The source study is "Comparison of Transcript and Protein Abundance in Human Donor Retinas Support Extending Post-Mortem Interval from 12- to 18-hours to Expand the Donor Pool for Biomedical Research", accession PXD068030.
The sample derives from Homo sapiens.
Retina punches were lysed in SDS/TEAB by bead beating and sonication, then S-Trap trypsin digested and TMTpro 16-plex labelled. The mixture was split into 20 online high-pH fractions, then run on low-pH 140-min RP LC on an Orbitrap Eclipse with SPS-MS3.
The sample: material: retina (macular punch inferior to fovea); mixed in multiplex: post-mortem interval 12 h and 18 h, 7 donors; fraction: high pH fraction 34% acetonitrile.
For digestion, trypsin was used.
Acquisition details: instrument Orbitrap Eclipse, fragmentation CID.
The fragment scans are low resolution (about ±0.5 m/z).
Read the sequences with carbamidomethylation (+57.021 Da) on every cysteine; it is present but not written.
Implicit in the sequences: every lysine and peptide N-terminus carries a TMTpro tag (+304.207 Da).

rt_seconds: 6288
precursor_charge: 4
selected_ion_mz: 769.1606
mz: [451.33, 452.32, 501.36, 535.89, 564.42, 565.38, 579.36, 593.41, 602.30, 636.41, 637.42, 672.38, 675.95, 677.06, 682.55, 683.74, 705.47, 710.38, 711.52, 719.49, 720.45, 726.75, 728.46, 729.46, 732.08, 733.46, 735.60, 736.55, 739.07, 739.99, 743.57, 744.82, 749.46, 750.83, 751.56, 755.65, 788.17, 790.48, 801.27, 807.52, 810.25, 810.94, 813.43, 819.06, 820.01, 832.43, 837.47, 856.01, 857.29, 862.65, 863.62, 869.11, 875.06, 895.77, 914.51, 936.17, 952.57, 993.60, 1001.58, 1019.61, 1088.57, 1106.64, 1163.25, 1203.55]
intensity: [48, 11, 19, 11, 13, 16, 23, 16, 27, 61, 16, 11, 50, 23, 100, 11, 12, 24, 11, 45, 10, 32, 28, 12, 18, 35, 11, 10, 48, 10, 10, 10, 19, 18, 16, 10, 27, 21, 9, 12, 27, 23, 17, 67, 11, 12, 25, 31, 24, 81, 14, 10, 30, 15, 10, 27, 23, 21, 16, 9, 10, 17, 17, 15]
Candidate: FIYEGSSDFSCLPTFGVIIGQK 99%
Mods: only the fixed ones
Chemical formula: C130[13C]14H219N27[15N]4O40S
Calculated mass: 3072.6127 Da
Mass error: +0.2 ppm
Backbone bonds with an ion: 15 of 21
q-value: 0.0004
Protein match: Peroxisomal multifunctional enzyme type 2 (HSD17B4, P51659)
Protein positions: 363-384
Protein's organism: Homo sapiens
Residues whose order the peaks leave open: F1-I2, E4-G5, P13-V17
Labelled peaks:
ion	m/z
y1	451.33
y2	579.36
y3	636.41
y4	749.46
y10++	682.55
y11++	739.07
y12++	819.06
y14++	936.17
y15++	993.60
b2	565.38
b3	728.46
b5	914.51
b6	1001.58
b7	1088.57
b8	1203.55
b9++	675.95
b10++	719.49
b12++	856.01
b17++	1106.64
b18++	1163.25
b3-H2O	710.38
b11-H2O++	790.48
b15-H2O++	1019.61
y5 or y13++	862.65
y3 iso1	637.42
b3-H2O iso1	711.52
b3 iso1	729.46